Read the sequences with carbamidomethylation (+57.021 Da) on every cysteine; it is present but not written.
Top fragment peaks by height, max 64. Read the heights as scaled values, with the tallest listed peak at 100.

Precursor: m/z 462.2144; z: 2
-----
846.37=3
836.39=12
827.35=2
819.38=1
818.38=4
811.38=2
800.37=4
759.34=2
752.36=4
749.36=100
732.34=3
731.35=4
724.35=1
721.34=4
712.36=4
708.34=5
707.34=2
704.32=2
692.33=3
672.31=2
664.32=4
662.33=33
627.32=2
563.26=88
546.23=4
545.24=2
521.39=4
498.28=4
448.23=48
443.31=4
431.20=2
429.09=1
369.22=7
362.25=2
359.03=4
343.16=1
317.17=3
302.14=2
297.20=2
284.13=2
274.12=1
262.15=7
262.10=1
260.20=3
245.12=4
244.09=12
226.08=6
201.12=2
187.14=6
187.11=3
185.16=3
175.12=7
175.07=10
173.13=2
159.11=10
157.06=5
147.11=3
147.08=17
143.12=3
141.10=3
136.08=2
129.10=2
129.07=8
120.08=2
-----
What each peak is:
175.12 → y1
262.15 → y2
448.23 → y3
563.26 → y4
662.33 → y5
749.36 → y6
836.39 → y7
175.07 → b2
262.10 → b3
245.12 → y2-NH3
431.20 → y3-NH3
545.24 → y4-H2O
546.23 → y4-NH3
731.35 → y6-H2O
818.38 → y7-H2O
157.06 → b2-H2O
244.09 → b3-H2O
343.16 → b4-H2O
147.08 → a2
159.11 → int. SV-CO
187.11 → int. SV
274.12 → int. WS
Best candidate: SSSVDWSR (99%)
Molecular formula: C38H58N12O15
Precursor mass error: -0.2 ppm
Bond coverage: 7 of 7
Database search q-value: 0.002

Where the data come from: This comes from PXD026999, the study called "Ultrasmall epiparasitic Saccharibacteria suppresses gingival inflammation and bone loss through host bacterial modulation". The specimen is from Schaalia odontolytica. Conditions of this sample: material: cell wall; medium: brain heart infusion (BHI) broth; time: 24 h growth; extract: mutanolysin-released cell wall proteins. The peptides result from digestion with trypsin. Instrument: Orbitrap Fusion.